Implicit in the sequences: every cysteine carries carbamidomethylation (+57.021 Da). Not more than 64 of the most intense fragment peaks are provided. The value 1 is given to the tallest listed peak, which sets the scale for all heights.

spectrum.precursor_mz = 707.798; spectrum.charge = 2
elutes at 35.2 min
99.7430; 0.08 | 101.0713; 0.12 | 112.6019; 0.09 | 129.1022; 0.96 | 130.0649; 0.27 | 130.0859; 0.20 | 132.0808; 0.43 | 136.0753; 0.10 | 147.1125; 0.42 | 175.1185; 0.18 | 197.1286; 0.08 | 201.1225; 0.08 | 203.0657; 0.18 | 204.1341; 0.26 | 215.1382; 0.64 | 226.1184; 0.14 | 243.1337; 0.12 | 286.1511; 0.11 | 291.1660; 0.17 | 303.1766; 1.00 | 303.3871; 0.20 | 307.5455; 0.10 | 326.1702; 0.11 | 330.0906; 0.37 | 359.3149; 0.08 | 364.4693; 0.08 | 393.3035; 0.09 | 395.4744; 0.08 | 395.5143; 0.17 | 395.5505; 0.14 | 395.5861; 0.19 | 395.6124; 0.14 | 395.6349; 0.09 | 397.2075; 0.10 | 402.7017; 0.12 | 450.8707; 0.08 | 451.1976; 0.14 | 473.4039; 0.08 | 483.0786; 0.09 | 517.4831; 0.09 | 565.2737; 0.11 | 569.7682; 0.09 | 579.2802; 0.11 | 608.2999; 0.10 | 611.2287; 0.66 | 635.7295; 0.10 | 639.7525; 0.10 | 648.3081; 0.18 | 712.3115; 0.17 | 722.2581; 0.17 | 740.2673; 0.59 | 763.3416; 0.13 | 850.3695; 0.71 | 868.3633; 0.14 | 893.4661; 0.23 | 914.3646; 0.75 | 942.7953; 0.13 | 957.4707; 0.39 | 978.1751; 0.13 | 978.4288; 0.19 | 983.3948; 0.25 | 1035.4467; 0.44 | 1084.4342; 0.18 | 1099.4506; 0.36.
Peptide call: SDLGQSDM(+15.99)FDQR 99%
Modifications: oxidation on M8; Chemical formula: C56H87N17O24S; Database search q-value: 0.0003; Protein match: Eukaryotic peptide chain release factor subunit 1 (G4LVG1); Organism: Schistosoma mansoni
What each peak is: 101.0713: imm(Q), 175.1185: y1, 203.0657: b2, 286.1511: y2-NH3, 303.1766: y2, 565.2737: y4, 648.3081: y5-CH4SO, 712.3115: y5, 850.3695: y7-CH4SO, 914.3646: y7, 978.4288: y8-CH4SO, 1035.4467: y9-CH4SO, 1099.4506: y9

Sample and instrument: Taxonomy: Schistosoma mansoni. Conditions of this sample: material: esophageal fragment of adult worm; time: adult, 45 days after mouse infection. Cleaved with trypsin. Acquired on Q Exactive HF.